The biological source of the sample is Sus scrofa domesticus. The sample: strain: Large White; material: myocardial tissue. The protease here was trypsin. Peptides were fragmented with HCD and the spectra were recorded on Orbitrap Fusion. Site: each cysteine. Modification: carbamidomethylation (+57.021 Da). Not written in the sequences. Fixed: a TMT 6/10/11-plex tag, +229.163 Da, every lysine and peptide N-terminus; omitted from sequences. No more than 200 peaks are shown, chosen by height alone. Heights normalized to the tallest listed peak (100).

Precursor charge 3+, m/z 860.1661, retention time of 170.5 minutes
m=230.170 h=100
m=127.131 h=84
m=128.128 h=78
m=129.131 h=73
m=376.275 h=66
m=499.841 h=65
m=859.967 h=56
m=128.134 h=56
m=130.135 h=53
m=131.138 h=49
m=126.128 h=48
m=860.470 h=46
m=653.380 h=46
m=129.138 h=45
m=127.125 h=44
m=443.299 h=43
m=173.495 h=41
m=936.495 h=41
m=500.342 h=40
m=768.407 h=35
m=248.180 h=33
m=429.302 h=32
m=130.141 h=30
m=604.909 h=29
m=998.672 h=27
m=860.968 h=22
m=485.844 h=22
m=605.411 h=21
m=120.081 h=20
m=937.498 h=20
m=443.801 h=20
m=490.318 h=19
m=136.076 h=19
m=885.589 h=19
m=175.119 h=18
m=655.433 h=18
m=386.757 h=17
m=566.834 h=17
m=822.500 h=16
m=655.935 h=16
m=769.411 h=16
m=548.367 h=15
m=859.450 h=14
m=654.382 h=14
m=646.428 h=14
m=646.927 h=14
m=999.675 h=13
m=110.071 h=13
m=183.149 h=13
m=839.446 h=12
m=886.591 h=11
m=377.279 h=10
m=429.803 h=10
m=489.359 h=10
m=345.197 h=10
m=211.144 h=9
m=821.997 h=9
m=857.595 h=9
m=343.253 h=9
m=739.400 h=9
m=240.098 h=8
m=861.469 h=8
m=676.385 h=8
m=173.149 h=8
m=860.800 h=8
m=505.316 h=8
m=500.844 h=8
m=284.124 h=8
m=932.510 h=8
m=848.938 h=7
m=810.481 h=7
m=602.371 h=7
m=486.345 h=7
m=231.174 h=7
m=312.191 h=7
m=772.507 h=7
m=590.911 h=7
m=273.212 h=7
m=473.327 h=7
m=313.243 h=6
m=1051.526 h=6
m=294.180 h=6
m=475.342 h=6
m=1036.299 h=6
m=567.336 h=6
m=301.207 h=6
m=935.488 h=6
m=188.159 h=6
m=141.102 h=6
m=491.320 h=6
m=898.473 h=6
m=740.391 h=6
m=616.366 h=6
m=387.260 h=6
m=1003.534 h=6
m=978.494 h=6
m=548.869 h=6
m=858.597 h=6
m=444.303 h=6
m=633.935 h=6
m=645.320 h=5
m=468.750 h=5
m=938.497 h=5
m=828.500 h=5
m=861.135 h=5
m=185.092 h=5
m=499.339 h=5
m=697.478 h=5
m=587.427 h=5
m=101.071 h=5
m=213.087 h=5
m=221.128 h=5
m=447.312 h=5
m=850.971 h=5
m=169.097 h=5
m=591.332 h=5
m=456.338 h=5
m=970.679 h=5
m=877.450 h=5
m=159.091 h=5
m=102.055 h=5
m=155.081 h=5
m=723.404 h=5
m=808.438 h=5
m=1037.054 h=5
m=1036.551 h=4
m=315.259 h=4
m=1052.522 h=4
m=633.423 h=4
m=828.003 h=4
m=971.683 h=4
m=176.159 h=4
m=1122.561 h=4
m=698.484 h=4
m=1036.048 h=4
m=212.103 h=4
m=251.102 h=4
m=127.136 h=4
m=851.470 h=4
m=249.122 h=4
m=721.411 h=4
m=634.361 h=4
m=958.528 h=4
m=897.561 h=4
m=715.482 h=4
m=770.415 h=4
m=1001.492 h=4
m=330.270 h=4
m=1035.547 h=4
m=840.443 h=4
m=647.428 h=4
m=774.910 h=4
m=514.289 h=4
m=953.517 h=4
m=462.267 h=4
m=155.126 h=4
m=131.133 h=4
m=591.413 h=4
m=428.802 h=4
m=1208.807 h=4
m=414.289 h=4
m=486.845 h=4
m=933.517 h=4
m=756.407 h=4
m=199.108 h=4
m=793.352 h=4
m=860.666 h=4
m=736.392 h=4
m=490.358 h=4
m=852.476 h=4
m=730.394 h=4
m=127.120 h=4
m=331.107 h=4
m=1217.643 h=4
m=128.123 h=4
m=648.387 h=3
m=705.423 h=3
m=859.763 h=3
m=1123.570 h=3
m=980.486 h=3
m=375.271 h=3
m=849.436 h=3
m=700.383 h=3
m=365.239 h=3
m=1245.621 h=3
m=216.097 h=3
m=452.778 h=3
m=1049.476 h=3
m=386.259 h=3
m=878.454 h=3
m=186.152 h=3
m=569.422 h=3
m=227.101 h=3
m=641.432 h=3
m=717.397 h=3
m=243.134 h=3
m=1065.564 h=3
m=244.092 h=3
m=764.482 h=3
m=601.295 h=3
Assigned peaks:
y1 +K: 376.275
y2 +N: 490.318
y3 +Y: 653.380
y4 +D: 768.407
y5 +A: 839.446
y6 +P: 936.495
y6++: 468.750
y7 +D: 1051.526
y8 +A: 1122.561
y15++: 932.510
b1 +K: 587.427
b2 +Q: 715.482
b3 +G: 772.507
b3++: 386.757
b4 +L: 885.589
b4++: 443.299
b5 +L: 998.672
b5++: 499.841
b6++ +P: 548.367
b7 +L: 1208.807
b7++: 604.909
b8++ +T: 655.433
b10++ +FA: 764.482
b11++ +D: 821.997
b2-H2O: 697.478
b8-H2O++: 646.428
a4: 857.595
a5: 970.679
internal PA-CO: 141.102
internal PA: 169.097
internal LP-CO: 183.149
internal DP-CO: 185.092
internal LP: 211.144
internal DP: 213.087
internal TF-CO: 221.128
internal TF: 249.122
internal ADP: 284.124
internal PLT-H2O: 294.180
internal PLT: 312.191
internal PLTFAD: 645.320
imm Q: 101.071
imm F: 120.081
imm Y: 136.076
tag ion: 230.170
reporter: 126.128
reporter: 127.120
reporter: 127.125
reporter: 127.131
reporter: 127.136
reporter: 128.123
reporter: 128.128
reporter: 128.134
reporter: 129.131
reporter: 129.138
reporter: 130.135
reporter: 130.141
reporter: 131.133
reporter: 131.138
tag ion iso1: 231.174
y1 iso1: 377.279
b3++ iso1: 387.260
b4++ iso1: 443.801
b4++ iso2: 444.303
y2 iso1: 491.320
b5++ iso1: 500.342
b5++ iso2: 500.844
b6++ iso1: 548.869
b7++ iso1: 605.411
b8-H2O++ iso1: 646.927
b8-H2O++ iso2: 647.428
y3 iso1: 654.382
b8++ iso1: 655.935
b2-H2O iso1: 698.484
y4 iso1: 769.411
y4 iso2: 770.415
b11++ iso1: 822.500
y5 iso1: 840.443
a4 iso1: 858.597
b4 iso1: 886.591
y6 iso1: 937.498
y6 iso2: 938.497
a5 iso1: 971.683
b5 iso1: 999.675
y7 iso1: 1052.522
y8 iso1: 1123.570
Leading candidate: KQGLLPLTFADPADYNK (firm, 99%)
Modifications: only the fixed ones | Monoisotopic mass: 2577.4775 Da | Cleavages seen: 16 of 16 | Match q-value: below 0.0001 | Precursor neutral mass: 2577.476 Da